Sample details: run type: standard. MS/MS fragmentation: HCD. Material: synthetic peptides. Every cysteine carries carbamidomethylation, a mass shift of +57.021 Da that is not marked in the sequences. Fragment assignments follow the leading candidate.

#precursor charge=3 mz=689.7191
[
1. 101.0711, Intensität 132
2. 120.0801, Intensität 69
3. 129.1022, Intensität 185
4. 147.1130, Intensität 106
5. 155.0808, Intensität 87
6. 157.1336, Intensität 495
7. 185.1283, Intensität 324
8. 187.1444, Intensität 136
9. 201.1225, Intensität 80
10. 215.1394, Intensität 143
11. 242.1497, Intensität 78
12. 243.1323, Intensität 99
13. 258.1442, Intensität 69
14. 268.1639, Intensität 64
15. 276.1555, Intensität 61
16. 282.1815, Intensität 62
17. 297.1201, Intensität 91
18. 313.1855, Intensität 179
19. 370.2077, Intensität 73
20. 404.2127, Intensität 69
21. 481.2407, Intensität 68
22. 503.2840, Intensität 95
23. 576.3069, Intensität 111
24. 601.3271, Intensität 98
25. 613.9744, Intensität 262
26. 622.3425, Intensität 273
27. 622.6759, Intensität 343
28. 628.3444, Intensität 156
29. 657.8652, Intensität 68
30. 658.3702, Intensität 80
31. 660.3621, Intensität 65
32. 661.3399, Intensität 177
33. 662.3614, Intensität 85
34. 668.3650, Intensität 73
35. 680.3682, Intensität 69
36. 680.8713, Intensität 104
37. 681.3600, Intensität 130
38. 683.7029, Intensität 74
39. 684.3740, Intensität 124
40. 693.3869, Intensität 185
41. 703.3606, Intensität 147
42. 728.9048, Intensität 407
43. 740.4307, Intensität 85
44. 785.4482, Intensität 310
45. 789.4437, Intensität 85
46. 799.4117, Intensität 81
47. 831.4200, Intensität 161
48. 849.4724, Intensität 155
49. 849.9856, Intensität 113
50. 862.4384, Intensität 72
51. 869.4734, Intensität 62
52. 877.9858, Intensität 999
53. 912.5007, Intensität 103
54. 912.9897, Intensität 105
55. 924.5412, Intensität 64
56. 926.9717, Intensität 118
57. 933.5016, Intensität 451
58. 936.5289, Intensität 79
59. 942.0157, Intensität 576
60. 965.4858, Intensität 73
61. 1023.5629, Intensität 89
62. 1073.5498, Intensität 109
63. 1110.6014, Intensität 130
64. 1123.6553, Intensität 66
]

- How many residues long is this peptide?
  19 residues.

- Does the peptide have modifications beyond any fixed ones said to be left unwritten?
  Negative.

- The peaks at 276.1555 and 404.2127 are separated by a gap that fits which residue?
  Here the gap is 128.0572, a match for glutamine (Q) with its residue mass of 128.0586.

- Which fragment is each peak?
  147.1130 y1 +K; 276.1555 y2 +E; 404.2127 y3 +Q; 503.2840 y4 +V; 703.3606 y6 +AE; 831.4200 y7 +Q; 1073.5498 y9 +EI; 601.3271 y10(2+) +K; 657.8652 y11(2+) +L; 693.3869 y12(2+) +A; 728.9048 y13(2+) +A; 785.4482 y14(2+) +L; 849.4724 y15(2+) +Q; 877.9858 y16(2+) +G; 942.0157 y17(2+) +Q; 628.3444 y17(3+); 185.1283 b2 +AL; 313.1855 b3 +Q; 370.2077 b4 +G; 1123.6553 b11; 129.1022 y1-H2O; 258.1442 y2-H2O; 684.3740 y12-H2O(2+); 869.4734 y16-NH3(2+); 933.5016 y17-NH3(2+); 481.2407 b5-NH3; 157.1336 a2; 215.1394 internal EI-CO; 242.1497 internal LQ; 243.1323 internal EI; 101.0711 Q immonium; 658.3702 y11(2+) M+1

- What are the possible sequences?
  1. ALQGQLAALKEIQAEVQEK | 0.99